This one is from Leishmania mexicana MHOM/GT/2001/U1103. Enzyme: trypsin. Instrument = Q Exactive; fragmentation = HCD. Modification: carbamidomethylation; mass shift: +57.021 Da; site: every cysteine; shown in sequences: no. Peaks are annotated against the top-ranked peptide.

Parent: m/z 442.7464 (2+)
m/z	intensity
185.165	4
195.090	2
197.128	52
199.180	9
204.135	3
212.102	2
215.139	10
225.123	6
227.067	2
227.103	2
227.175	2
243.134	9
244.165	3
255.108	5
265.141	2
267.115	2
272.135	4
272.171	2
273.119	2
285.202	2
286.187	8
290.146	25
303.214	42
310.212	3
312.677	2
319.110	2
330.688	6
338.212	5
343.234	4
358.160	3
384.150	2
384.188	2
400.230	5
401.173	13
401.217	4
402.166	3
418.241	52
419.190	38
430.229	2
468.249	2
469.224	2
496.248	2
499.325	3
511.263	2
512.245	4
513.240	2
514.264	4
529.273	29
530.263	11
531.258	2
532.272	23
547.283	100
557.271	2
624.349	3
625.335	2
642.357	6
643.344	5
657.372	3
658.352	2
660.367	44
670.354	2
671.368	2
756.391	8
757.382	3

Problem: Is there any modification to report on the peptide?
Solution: Yes. Present: cyclisation to pyroglutamate on the N-terminus.

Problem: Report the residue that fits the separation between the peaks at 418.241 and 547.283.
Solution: The residue matching the gap of 129.042 is glutamate (E), residue mass 129.043.

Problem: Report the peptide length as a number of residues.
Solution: 7 amino acid residues.

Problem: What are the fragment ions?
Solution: y2 +RK (303.214), y3 +D (418.241), y4 +E (547.283), y5 +L (660.367), y5^2+ (330.688), b2 +(-17.03)-QL (225.123), y2-H2O (285.202), y2-NH3 (286.187), y3-H2O (400.230), y3-NH3 (401.217), y4-H2O (529.273), y4-H2O^2+ (265.141), y5-H2O (642.357), y5-NH3 (643.344), a2 (197.128), a3 (310.212), internal-LL-CO (199.180), internal-LE-CO (215.139), internal-LL (227.175), internal-LE (243.134), internal-DR (272.135), internal-LED (358.160), internal-LEDR (514.264)

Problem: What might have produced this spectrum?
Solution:
#1 (-17.03)-QLLEDRK (0.99)

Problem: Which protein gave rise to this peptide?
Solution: Uncharacterized protein (LMXM_32_2440, E9B483), residues 343 to 349.

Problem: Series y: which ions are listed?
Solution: y2, y3, y4 and y5.

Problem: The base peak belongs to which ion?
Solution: You are looking at y4 at m/z 547.283, which corresponds to the last 4 residues (EDRK), charge 1+.